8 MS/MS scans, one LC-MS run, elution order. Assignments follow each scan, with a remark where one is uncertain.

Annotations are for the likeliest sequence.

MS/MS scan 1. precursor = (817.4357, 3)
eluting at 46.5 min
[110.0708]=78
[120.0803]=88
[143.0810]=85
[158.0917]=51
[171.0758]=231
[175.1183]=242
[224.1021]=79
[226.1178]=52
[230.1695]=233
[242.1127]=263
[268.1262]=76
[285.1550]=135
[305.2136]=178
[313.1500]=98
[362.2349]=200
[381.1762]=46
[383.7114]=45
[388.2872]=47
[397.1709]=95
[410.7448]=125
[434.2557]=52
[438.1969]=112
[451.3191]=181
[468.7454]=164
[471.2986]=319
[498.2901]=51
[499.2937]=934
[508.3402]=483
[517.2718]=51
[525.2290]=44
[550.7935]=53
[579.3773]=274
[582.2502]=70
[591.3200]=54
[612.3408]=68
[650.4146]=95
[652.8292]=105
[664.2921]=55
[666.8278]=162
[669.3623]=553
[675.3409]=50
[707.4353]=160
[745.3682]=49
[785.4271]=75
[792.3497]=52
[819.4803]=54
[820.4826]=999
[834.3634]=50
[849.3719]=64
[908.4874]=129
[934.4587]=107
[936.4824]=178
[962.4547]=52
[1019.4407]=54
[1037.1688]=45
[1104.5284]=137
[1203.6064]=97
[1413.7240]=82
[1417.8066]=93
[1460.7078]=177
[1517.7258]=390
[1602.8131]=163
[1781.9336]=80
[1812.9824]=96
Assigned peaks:
451.3191  y1
508.3402  y2
579.3773  y3
650.4146  y4
707.4353  y5
820.4826  y6
410.7448  y6++
1781.9336  y16
362.2349  b1
499.2937  b2
612.3408  b3
669.3623  b4
383.7114  b5++
936.4824  b7
468.7454  b7++
517.2718  b8++
1203.6064  b10
666.8278  b11++
1460.7078  b12
1517.7258  b13
471.2986  a2
908.4874  a7
143.0810  internal AA
171.0758  internal P(ox)G
242.1127  internal P(ox)GA
268.1262  internal P(ox)GP
313.1500  internal P(ox)GAA
381.1762  internal P(ox)GPP(ox)
397.1709  internal PP(ox)GE
438.1969  internal P(ox)GPP(ox)G
525.2290  internal PP(ox)GEQ
582.2502  internal PP(ox)GEQG
110.0708  imm(H)
305.2136  tag ion
Best hit: (tmtpro)-GHP(ox)GPP(ox)GPP(ox)GEQGLP(ox)GAAGK(tmtpro), probability 0.75

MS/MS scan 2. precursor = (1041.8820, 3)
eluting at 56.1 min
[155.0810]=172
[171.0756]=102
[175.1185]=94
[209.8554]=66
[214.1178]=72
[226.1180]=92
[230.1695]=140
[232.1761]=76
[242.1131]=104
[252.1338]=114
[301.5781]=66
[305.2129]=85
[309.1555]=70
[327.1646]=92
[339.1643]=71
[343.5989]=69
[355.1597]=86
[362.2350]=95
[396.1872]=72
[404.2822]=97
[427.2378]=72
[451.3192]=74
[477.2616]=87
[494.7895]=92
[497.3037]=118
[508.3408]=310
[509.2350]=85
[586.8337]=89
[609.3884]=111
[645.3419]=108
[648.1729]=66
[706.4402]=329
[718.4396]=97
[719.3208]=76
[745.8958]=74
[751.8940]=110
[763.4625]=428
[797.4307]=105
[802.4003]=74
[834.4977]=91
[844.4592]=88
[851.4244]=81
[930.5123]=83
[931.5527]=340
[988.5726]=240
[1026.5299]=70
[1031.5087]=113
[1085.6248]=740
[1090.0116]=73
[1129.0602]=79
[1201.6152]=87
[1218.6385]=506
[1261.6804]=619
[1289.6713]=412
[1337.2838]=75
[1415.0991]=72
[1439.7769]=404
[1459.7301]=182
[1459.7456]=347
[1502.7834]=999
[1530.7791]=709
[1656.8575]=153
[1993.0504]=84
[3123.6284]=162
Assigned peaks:
451.3192  y1
508.3408  y2
609.3884  y3
706.4402  y4
763.4625  y5
834.4977  y6
931.5527  y7
988.5726  y8
494.7895  y8++
1085.6248  y9
586.8337  y10++
1439.7769  y13
797.4307  y15++
362.2350  b1
477.2616  b2
1218.6385  b10
1289.6713  b11
645.3419  b11++
1459.7456  b13
1530.7791  b14
802.4003  b5-NH3
1031.5087  b8-NH3
1201.6152  b10-NH3
1261.6804  a11
1502.7834  a14
3123.6284  parent
155.0810  internal PG
171.0756  internal P(ox)G
226.1180  internal GAP
242.1131  internal GAP(ox)
252.1338  internal PGP
327.1646  internal AGPT
339.1643  internal P(ox)GAP
355.1597  internal PP(ox)GS
396.1872  internal P(ox)GAPG
509.2350  internal PGPP(ox)GS
305.2129  tag ion
Best hit: (tmtpro)-GDRGETGALGAP(ox)GAPGPP(ox)GSPGPAGPTGK(tmtpro), probability 0.55; or (tmtpro)-GDRGETGALGAP(ox)GAP(ox)GPPGSPGPAGPTGK(tmtpro), probability 0.15

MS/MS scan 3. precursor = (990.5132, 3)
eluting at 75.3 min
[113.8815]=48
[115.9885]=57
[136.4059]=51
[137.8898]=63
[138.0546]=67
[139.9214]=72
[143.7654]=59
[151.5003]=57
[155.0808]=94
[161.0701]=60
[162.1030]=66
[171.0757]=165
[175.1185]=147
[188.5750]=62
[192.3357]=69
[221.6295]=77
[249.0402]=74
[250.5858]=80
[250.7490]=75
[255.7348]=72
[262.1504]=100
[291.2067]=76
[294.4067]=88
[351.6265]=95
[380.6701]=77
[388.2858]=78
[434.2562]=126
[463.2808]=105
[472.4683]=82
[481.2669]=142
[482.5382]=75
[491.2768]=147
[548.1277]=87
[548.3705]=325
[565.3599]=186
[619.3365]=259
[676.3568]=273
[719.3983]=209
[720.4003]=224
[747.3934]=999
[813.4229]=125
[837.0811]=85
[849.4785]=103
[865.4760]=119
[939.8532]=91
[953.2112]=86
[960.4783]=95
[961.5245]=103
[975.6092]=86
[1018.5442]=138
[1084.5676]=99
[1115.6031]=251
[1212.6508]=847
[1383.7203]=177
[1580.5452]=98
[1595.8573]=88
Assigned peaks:
565.3599  y3
961.5245  y7
481.2669  y7++
1018.5442  y8
1115.6031  y9
1212.6508  y10
491.2768  b2
619.3365  b3
676.3568  b4
747.3934  b5
463.2808  a2
719.3983  a5
155.0808  internal PG
171.0757  internal P(ox)G
Best hit: (tmtpro)-GEQGAPGPSGFQGLP(ox)GPPGPP(ox)GEGGK(tmtpro), probability 0.20; or (tmtpro)-GEQGAP(ox)GPSGFQGLPGPPGPP(ox)GEGGK(tmtpro), probability 0.15

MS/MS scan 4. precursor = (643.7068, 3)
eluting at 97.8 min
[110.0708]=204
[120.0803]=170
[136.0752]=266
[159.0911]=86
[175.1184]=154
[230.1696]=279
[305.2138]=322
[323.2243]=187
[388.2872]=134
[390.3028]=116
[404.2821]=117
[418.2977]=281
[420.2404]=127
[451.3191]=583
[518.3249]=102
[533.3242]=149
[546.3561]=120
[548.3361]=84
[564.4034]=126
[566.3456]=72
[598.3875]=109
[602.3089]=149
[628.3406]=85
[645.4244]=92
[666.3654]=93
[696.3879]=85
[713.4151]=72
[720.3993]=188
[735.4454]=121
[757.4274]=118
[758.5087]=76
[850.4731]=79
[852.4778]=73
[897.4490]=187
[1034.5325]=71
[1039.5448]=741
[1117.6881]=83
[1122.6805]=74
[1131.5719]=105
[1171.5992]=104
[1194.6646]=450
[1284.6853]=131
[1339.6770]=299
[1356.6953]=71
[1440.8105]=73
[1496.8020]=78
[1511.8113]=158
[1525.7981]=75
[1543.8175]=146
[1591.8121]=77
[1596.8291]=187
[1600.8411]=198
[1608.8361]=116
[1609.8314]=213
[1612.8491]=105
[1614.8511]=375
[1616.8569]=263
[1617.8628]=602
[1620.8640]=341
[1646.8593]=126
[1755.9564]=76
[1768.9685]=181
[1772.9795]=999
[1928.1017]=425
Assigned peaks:
451.3191  y1
598.3875  y2
735.4454  y3
1171.5992  y7
1284.6853  y8
1511.8113  y10
418.2977  b1
546.3561  b2
645.4244  b3
758.5087  b4
1194.6646  b8
666.3654  b9++
390.3028  a1
110.0708  imm(H)
120.0803  imm(F)
305.2138  tag ion
Best hit: (tmtpro)-IQVLVEADHFK(tmtpro) and a sodium ion in place of a proton (+21.982 Da), position not fixed by the fragments, probability 0.90

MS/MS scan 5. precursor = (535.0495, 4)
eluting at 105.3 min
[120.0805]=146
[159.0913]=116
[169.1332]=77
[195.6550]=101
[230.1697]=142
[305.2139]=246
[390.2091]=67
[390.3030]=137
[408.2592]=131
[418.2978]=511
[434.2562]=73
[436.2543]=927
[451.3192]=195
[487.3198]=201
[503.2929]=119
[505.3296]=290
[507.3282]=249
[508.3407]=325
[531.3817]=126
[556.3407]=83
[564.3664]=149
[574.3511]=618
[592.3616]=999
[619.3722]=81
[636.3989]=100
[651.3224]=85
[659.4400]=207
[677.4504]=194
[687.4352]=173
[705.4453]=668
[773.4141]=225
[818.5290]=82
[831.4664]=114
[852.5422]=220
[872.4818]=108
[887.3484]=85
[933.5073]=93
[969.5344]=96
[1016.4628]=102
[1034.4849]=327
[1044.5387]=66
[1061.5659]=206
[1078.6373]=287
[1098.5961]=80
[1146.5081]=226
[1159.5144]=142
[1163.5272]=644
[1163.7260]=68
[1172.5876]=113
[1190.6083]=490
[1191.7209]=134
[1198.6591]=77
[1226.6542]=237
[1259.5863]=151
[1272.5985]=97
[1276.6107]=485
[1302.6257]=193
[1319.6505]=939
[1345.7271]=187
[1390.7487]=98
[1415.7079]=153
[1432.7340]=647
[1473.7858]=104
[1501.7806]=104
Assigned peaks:
451.3192  y1
508.3407  y2
636.3989  y3
1190.6083  y7
1319.6505  y8
1432.7340  y9
773.4141  y10++
418.2978  b1
505.3296  b2
592.3616  b3
705.4453  b4
818.5290  b5
1098.5961  b7
1226.6542  b8
1501.7806  b10
619.3722  y3-NH3
1172.5876  y7-H2O
1302.6257  y8-NH3
651.3224  y8-H2O++
1415.7079  y9-NH3
487.3198  b2-H2O
574.3511  b3-H2O
687.4352  b4-H2O
390.3030  a1
564.3664  a3
677.4504  a4
1198.6591  a8
1473.7858  a10
120.0805  imm(F)
305.2139  tag ion
Best hit: (tmtpro)-ISSLLEEQFQQGK(tmtpro) plus a sodium ion in place of a proton (+21.982 Da), site not determined, probability 0.90

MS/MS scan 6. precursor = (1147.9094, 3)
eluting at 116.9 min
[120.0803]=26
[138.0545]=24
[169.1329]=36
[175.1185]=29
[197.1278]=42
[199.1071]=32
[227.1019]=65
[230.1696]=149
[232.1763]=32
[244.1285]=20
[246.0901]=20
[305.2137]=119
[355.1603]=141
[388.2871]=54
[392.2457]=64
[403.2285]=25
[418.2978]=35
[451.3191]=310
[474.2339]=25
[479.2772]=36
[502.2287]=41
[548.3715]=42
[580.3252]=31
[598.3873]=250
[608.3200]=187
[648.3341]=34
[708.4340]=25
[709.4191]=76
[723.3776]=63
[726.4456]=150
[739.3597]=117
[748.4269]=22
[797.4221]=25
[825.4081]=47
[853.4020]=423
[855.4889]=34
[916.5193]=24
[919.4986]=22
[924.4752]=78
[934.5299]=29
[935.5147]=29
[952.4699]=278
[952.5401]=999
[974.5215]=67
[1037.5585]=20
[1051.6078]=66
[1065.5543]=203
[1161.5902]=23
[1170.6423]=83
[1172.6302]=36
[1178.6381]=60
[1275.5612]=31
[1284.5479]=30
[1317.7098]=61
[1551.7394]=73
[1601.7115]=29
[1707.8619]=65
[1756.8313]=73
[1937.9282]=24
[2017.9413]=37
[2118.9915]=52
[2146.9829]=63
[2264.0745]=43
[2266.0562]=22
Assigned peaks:
451.3191  y1
598.3873  y2
726.4456  y3
855.4889  y4
952.5401  y5
1051.6078  y6
2264.0745  y17
392.2457  b1
479.2772  b2
608.3200  b3
739.3597  b4
853.4020  b5
952.4699  b6
1065.5543  b7
1178.6381  b8
1756.8313  b14
2017.9413  b16
2146.9829  b17
708.4340  y3-H2O
709.4191  y3-NH3
934.5299  y5-H2O
935.5147  y5-NH3
580.3252  a3
825.4081  a5
924.4752  a6
1037.5585  a7
2118.9915  a17
169.1329  internal PV-CO
197.1278  internal PV
199.1071  internal PT
227.1019  internal PE
246.0901  internal MN
355.1603  internal PEQ
502.2287  internal PEQF
120.0803  imm(F)
305.2137  tag ion
Best hit: (tmtpro)-SSEMNVLIPTEGGDFNEFPVPEQFK(tmtpro) and a sodium ion in place of a proton (+21.982 Da), position not fixed by the fragments, probability 0.90

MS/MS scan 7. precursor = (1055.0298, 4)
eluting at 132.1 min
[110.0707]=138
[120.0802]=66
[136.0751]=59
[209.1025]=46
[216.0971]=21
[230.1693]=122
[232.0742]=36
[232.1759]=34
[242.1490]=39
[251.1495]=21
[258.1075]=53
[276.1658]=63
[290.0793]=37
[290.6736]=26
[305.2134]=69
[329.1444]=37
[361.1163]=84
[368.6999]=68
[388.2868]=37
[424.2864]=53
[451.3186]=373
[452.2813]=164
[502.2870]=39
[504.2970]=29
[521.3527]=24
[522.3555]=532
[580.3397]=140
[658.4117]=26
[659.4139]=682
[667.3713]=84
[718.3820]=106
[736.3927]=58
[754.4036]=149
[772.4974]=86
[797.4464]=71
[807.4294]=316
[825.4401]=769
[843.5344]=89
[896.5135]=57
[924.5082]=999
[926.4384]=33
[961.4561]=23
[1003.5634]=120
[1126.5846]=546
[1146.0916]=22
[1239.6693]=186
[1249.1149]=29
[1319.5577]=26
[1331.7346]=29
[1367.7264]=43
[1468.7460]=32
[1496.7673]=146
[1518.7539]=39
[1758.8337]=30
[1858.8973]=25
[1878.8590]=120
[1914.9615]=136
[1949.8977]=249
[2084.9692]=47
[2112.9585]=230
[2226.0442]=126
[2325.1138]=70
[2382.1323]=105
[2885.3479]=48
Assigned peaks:
451.3186  y1
522.3555  y2
659.4139  y3
772.4974  y4
843.5344  y5
1003.5634  y6
502.2870  y6++
1331.7346  y9
452.2813  b1
580.3397  b2
667.3713  b3
754.4036  b4
825.4401  b5
924.5082  b6
1126.5846  b8
1239.6693  b9
1367.7264  b10
1496.7673  b11
1878.8590  b14
1949.8977  b15
2112.9585  b16
2226.0442  b17
2325.1138  b18
2382.1323  b19
736.3927  b4-H2O
807.4294  b5-H2O
424.2864  a1
797.4464  a5
896.5135  a6
2084.9692  a16
209.1025  internal HA
216.0971  internal QS
232.0742  internal AC(cam)
242.1490  internal LQ
251.1495  internal IH
258.1075  internal QE
329.1444  internal QEA
361.1163  internal EAC(cam)
110.0707  imm(H)
120.0802  imm(F)
136.0751  imm(Y)
305.2134  tag ion
Best hit: (tmtpro)-FQSSAVMALQEAC(cam)EAYLVGLFEDTNLC(cam)AIHAK(tmtpro), carrying a sodium ion in place of a proton (+21.982 Da) at an undetermined site, probability 0.90

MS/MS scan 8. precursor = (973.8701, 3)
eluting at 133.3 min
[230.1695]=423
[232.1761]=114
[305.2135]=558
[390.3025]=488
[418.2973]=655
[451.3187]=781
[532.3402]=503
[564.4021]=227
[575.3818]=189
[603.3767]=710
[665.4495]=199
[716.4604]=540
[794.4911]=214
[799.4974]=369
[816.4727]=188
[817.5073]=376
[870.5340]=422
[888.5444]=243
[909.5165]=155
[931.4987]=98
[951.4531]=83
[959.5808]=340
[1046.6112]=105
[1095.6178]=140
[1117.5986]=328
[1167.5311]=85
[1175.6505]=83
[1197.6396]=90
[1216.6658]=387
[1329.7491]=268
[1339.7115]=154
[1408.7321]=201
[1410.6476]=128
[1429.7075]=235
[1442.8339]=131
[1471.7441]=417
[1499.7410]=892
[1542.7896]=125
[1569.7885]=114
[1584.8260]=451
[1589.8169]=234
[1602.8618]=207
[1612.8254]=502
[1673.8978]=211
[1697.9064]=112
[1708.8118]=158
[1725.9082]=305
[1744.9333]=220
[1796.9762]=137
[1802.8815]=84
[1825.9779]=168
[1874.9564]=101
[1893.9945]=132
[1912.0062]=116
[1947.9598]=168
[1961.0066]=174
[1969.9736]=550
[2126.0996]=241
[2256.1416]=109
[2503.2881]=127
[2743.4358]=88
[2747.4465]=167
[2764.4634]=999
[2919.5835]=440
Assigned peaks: nothing assigned
Best hit: no reliable match

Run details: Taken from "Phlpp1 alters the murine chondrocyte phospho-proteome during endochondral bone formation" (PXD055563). The sample was prepared from Mus musculus. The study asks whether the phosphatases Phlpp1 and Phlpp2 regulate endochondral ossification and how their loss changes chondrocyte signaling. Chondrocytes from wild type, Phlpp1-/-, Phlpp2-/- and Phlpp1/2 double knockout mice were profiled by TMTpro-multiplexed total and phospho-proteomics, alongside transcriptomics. Recorded for this sample: material: chondrocytes; extract: total protein (unenriched); fraction: 11. The protease used was trypsin. MS used: Orbitrap Fusion Lumos.